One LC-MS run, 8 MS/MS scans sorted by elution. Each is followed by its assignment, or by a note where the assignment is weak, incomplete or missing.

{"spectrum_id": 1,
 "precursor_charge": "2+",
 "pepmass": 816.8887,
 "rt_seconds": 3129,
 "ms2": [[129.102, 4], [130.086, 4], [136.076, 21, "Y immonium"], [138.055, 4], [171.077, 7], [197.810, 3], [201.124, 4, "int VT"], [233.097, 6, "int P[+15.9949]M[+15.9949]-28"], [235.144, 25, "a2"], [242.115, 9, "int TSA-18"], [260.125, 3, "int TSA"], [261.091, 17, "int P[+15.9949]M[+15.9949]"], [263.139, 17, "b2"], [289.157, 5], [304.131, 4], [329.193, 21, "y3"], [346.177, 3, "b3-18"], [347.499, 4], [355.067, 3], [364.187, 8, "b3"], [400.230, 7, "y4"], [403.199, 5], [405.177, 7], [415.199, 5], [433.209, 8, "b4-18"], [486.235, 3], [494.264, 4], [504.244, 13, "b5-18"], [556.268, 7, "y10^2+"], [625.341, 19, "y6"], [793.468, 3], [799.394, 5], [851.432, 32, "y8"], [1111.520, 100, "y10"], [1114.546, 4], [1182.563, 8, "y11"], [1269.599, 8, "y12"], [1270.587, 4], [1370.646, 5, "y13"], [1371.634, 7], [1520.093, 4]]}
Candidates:
1) YVTSAP[+15.9949]M[+15.9949]PEPQAPGR (likely)

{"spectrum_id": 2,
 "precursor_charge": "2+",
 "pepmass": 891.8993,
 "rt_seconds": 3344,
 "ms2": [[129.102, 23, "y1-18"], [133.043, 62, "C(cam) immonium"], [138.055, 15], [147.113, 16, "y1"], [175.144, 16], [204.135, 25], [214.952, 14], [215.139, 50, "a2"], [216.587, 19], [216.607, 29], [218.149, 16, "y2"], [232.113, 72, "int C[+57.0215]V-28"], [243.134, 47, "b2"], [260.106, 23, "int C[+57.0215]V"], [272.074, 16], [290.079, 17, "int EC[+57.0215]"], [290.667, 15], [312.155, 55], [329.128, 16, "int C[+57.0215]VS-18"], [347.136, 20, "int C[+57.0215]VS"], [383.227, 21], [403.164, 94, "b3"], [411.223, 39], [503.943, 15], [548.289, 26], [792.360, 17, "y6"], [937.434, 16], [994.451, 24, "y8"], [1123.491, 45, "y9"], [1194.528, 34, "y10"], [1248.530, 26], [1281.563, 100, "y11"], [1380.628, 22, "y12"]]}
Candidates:
1) IEC[+57.0215]VSAETTE[+57.0215]DC[+57.0215]IAK (long shot)
2) IEC[+57.0215]VSAETTED[+57.0215]C[+57.0215]IAK (long shot)
Localization is not certain.

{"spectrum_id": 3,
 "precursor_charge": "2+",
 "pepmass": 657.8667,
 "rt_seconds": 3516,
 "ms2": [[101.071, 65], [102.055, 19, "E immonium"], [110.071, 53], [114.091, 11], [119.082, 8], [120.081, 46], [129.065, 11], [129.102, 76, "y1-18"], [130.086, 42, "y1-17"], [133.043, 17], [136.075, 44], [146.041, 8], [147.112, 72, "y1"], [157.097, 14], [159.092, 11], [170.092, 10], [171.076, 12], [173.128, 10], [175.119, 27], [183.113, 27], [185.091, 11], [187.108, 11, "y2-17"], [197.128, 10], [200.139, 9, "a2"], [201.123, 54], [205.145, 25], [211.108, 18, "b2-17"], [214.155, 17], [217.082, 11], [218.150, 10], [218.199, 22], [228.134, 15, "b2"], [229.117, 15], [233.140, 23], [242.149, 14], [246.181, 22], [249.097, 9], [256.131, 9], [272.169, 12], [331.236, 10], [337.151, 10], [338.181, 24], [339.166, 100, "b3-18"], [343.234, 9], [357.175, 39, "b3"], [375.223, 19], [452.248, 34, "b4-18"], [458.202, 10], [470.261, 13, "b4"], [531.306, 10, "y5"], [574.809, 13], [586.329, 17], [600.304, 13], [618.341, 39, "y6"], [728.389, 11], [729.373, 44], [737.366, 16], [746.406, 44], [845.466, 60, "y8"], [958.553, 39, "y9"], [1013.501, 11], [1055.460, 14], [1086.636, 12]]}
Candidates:
1) INEILNSVEVGK (very likely)
Precursor error: -0.2 ppm
Explained intensity: 39%
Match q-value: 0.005

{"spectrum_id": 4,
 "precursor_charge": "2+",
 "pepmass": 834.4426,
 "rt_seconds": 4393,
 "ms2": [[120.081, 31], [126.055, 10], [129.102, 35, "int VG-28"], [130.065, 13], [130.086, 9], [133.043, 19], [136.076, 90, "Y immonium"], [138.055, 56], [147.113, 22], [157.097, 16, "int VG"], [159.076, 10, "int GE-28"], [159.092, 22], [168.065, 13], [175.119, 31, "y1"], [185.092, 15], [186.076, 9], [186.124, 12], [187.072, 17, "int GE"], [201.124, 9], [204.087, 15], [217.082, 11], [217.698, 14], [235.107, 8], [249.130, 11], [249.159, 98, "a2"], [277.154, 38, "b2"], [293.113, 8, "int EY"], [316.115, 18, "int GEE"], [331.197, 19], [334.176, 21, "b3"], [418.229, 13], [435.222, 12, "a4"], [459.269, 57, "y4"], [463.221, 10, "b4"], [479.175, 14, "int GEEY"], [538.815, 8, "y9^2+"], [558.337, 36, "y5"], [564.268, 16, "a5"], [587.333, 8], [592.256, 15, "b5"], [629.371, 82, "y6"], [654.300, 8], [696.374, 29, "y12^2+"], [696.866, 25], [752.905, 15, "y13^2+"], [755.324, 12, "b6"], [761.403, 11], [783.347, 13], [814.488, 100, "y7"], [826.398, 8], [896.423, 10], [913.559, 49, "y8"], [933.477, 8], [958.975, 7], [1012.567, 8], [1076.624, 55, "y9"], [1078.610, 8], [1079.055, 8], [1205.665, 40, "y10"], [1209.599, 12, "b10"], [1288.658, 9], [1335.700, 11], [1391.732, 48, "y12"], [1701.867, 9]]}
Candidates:
1) YLGEEYVK[+57.0215]AVGNLR (very likely)
Precursor error: +1.7 ppm
Explained intensity: 67%
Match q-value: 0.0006

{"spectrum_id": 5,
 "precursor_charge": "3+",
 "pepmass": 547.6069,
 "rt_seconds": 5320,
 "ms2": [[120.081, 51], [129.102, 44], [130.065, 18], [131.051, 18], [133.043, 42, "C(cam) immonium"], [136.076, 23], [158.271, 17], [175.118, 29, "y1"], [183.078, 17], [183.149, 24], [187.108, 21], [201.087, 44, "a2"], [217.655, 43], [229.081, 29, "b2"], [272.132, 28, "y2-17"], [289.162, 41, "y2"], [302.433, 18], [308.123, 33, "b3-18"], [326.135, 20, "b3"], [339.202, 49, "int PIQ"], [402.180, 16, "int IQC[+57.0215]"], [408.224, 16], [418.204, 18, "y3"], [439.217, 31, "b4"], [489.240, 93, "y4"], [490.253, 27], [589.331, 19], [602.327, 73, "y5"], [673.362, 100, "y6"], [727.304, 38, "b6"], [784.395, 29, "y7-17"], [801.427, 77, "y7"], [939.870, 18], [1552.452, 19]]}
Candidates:
1) [+26.0157]-DSPIQC[+57.0215]IQAIAENR (very likely)
Precursor error: +0.0 ppm
Explained intensity: 67%
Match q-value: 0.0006

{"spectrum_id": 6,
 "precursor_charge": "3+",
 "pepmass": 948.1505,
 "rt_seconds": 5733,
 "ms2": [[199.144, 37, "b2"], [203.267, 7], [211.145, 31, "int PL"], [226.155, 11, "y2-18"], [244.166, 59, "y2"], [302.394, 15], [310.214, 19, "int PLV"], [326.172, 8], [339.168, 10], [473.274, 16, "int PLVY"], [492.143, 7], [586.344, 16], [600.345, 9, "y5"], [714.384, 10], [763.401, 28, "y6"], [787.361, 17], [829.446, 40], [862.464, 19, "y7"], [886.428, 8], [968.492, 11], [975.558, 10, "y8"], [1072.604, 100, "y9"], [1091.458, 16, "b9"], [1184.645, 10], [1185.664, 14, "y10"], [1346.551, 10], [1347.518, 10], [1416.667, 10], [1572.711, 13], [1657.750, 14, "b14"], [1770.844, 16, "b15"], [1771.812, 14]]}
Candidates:
1) VVSM[+15.9949]DENFH[+15.9949]PLNELIPLVYIQDPK (long shot)

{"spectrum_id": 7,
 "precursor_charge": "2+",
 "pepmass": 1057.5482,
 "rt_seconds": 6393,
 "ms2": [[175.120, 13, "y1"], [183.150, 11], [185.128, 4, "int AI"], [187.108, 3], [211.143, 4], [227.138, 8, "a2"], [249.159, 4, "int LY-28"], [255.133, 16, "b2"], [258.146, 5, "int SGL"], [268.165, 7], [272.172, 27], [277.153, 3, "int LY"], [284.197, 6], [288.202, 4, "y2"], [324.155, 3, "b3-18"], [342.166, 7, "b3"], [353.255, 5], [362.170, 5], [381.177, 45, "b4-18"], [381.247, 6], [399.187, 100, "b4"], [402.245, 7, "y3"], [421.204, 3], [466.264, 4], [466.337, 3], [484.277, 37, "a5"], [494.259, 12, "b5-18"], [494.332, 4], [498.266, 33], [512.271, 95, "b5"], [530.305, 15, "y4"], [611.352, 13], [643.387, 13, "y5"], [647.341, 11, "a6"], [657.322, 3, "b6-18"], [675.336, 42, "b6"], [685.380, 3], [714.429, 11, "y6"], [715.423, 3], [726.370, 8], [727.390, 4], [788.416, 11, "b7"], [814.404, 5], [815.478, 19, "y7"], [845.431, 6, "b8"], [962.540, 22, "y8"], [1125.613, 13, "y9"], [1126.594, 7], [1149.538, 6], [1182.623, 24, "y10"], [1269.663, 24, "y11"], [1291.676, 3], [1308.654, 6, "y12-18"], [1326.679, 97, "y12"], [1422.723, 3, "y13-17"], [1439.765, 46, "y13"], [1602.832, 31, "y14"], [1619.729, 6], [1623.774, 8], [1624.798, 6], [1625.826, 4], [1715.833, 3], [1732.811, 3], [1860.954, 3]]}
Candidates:
1) [+26.0157]-IDSGLYLGSGYFTAIQNLR (very likely)
Precursor error: -1.2 ppm
Explained intensity: 79%
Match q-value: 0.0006

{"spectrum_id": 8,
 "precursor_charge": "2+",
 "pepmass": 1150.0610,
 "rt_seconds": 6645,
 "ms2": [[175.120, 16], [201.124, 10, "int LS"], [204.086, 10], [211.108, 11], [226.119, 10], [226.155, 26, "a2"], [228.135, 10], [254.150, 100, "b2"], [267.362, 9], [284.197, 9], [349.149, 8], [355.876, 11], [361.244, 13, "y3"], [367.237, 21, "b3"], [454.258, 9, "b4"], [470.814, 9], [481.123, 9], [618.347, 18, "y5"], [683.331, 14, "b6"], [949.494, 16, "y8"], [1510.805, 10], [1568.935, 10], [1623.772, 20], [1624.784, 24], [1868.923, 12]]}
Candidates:
1) [+26.0157]-VQLSNDFDEYIM[+15.9949]AIEQTIK (toss-up)

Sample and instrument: Taxon: Homo sapiens. Conditions of this sample: material: wound fluid; clinical group: fingertip amputation wound; treatment: silicone finger cap. Digestion enzyme: trypsin. The instrument used was Q Exactive HF.